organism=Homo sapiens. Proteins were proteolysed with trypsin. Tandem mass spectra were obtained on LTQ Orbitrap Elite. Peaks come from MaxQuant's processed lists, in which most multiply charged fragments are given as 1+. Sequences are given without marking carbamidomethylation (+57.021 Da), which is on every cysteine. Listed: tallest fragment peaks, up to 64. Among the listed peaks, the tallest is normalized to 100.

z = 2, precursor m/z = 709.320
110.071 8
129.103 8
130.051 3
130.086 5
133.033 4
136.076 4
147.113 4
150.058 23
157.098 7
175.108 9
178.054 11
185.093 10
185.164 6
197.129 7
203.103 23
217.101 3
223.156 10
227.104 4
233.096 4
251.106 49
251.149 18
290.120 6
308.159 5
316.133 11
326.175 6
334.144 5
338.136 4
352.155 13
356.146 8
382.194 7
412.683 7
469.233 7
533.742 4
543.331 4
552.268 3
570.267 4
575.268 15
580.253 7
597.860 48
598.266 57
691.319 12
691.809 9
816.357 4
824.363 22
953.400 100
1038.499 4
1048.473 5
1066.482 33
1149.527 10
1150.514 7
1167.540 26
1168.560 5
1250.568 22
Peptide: HIMSEPEEITTM (99%)
Theoretical neutral mass: 1416.6265 Da
Matched intensity: 74%
Bonds covered: 8 of 11
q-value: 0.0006
Taxon: Homo sapiens
Assigned peaks: 110.07 immonium H; 150.06 y1; 175.11 int. TT-CO; 185.09 int. TT-H2O; 203.10 int. TT; 223.16 a2; 227.10 int. EP; 233.10 y2-H2O; 251.11 y2; 251.15 b2; 334.14 y3-H2O; 338.14 int. EPE-H2O; 352.16 y3; 356.15 int. EPE; 382.19 b3; 412.68 b7²⁺; 469.23 int. PEEI; 533.74 b9²⁺; 570.27 a5; 575.27 b10-H2O²⁺; 580.25 b5-H2O; 598.27 b5; 824.36 b7; 953.40 b8; 1038.50 a9; 1048.47 b9-H2O; 1066.48 b9; 1149.53 b10-H2O; 1167.54 b10; 1250.57 b11-H2O